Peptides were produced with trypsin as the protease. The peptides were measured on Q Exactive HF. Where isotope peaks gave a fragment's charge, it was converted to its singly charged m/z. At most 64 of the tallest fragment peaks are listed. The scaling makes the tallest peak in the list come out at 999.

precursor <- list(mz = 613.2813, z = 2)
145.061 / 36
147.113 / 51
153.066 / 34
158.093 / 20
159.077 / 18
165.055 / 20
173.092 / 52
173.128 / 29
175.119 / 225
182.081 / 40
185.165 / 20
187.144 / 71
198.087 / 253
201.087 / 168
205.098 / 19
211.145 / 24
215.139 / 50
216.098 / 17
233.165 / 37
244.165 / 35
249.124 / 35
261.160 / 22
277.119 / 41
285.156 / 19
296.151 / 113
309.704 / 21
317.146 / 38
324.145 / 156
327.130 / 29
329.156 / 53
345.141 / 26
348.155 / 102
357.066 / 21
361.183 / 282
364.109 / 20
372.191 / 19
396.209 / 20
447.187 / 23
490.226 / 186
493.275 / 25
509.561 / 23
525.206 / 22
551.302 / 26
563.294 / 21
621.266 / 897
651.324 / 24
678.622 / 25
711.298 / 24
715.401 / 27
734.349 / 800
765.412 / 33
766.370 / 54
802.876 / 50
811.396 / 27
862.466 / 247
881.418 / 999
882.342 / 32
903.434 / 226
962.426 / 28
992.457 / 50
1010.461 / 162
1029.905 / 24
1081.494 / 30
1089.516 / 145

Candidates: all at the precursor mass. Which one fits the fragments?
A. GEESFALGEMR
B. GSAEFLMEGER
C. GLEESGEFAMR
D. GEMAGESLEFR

GSAEFLMEGER, listed as B.

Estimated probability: 99%
Annotation: {"y7": 881.418, "y5": 621.266, "y6": 734.349, "y3": 361.183, "b3-18": 198.087, "y1": 175.119, "y4": 490.226, "int. AE": 201.087, "y8": 1010.461, "int. AEF": 348.155, "int. AE-28": 173.092, "y8-18": 992.457, "int. EF": 277.119, "a4": 317.146, "int. FL-28": 233.165, "b2": 145.061, "int. EF-28": 249.124, "y9": 1081.494, "b4-18": 327.130, "b4": 345.141, "int. FL": 261.160, "y1-17": 158.093, "int. SA": 159.077, "b3": 216.098}